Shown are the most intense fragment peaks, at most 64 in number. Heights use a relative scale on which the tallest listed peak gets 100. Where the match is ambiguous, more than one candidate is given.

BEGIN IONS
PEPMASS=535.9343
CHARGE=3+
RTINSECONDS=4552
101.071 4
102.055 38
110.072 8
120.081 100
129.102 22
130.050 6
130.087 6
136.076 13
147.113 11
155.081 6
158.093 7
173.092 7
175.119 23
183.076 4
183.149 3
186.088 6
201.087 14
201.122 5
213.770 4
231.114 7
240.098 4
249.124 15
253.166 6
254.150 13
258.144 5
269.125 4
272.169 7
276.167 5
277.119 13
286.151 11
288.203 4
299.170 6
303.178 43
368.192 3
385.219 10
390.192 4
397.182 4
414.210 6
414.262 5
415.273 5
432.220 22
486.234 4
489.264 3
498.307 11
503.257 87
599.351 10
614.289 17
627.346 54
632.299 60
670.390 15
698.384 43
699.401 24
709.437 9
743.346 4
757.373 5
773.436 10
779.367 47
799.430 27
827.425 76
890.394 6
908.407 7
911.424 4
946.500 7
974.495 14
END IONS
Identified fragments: 101.071 = immonium Q, 102.055 = immonium E, 120.081 = immonium F, 158.093 = y1-NH3, 173.092 = internal EA-CO, 175.119 = y1, 183.076 = internal EA-H2O, 201.087 = internal EA, 249.124 = internal EF-CO, 253.166 = b2-NH3, 277.119 = internal EF, 286.151 = y2-NH3, 303.178 = y2, 368.192 = b3-NH3, 385.219 = b3, 390.192 = y6++, 414.210 = y3-H2O, 432.220 = y3, 486.234 = y4-NH3, 498.307 = b4, 503.257 = y4, 599.351 = a5, 614.289 = y5-H2O, 627.346 = b5, 632.299 = y5, 670.390 = a6, 698.384 = b6, 779.367 = y6, 799.430 = a7, 827.425 = b7, 890.394 = y7-H2O, 908.407 = y7, 946.500 = a8, 974.495 = b8
Possible identities:
1) IRDLEAEFEAEQR: near certain
Mods: none | Molecular formula: C68H108N20O25 | Precursor error: +1.0 ppm | Cleavages seen: 10 of 12 | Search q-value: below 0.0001 | Source protein: Paramyosin (DPMN_112278, A0A9D4QQI0) | Measured neutral mass: 1604.781 Da

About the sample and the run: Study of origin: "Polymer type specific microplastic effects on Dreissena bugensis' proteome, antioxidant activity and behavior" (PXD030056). organism=Dreissena rostriformis bugensis. Quagga mussels (Dreissena bugensis) were exposed for nine days to microplastic particles of polyamide, polyethylene terephthalate, polystyrene or polylactic acid, or to ground mussel shell as a natural particle control. Behaviour, antioxidant enzyme activity and the digestive gland proteome were compared between exposure groups. Conditions of this sample: material: digestive gland. Digest: trypsin. Instrument = Q Exactive HF-X.